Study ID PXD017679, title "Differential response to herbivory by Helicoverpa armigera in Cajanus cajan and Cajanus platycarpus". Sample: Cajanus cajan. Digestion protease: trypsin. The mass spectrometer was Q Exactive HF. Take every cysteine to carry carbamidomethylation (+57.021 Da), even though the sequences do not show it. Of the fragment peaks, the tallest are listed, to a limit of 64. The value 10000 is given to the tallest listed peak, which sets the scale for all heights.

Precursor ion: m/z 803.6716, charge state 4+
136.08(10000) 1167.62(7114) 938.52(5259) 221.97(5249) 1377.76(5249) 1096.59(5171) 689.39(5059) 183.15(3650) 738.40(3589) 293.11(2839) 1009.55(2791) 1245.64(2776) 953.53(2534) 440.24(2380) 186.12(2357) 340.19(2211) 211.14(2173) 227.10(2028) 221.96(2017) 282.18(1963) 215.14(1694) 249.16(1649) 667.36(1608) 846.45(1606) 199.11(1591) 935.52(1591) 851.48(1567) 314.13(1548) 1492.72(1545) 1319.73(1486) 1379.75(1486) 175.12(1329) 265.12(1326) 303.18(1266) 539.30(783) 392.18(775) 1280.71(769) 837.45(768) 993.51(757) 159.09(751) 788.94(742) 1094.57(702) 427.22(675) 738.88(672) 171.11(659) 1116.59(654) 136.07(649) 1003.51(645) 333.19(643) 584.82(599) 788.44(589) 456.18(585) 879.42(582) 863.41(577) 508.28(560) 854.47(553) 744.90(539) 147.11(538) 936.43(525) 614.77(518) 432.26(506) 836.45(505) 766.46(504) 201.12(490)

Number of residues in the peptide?
Peptide length = 30 residues.

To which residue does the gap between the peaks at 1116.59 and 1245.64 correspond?
A gap of 129.05 fits glutamate (E), residue mass 129.04.

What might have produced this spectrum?
ELGKPLESVYEYIDPTPIASASIAQVHGAR (confidence 99%)

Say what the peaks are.
175.12 is y1; 303.18 is y3; 440.24 is y4; 539.30 is y5; 667.36 is y6; 738.40 is y7; 851.48 is y8; 938.52 is y9; 1009.55 is y10; 1096.59 is y11; 1167.62 is y12; 1280.71 is y13; 1377.76 is y14; 689.39 is y14^2; 788.44 is y16^2; 854.47 is b8; 953.53 is b9; 1116.59 is b10; 1245.64 is b11; 508.28 is b5-NH3; 836.45 is b8-H2O; 837.45 is b8-NH3; 935.52 is b9-H2O; 215.14 is a2; 171.11 is int. LG; 183.15 is int. PL-CO; 186.12 is int. GK; 199.11 is int. PT; 201.12 is int. SI; 211.14 is int. PL; 265.12 is int. YE-CO; 282.18 is int. PIA; 293.11 is int. YE; 314.13 is int. DPT; 340.19 is int. PLE; 392.18 is int. VYE; 427.22 is int. PLES; 456.18 is int. YEY; 136.08 is immonium Y; 788.94 is y16^2+i

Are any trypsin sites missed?
None.

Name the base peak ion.
mz=136.08; ion=immonium Y; description=the immonium ion of tyrosine

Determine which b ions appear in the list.
b8, b9, b10 and b11.

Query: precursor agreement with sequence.
Calculated m/z: 803.6713; error: +0.4 ppm.